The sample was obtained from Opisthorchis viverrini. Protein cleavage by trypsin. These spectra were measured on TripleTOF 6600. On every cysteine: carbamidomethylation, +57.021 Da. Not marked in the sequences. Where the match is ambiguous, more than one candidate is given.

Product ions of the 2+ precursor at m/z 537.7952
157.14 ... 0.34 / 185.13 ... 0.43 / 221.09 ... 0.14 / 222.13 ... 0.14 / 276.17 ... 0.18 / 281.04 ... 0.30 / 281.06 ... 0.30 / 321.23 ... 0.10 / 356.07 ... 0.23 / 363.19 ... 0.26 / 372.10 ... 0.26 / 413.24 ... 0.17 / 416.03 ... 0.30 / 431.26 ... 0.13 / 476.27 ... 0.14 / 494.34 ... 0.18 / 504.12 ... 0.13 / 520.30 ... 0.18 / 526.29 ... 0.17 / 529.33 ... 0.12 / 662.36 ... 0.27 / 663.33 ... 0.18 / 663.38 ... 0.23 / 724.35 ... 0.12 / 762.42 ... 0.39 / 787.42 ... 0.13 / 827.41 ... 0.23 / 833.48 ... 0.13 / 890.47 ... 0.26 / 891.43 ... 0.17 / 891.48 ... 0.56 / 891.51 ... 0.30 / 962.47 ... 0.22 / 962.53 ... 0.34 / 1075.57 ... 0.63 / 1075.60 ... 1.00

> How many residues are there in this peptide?
Length: 9 residues.

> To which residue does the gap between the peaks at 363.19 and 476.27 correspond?
Gap: 113.08 | Match: leucine or isoleucine (L/I) | Residue mass: 113.08

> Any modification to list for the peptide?
No modification to report.

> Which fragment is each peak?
{"185.13": "b2", "363.19": "y3", "413.24": "b4", "476.27": "y4", "662.36": "y5", "890.47": "y7"}

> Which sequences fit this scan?
* LAEVWLSEK | 95%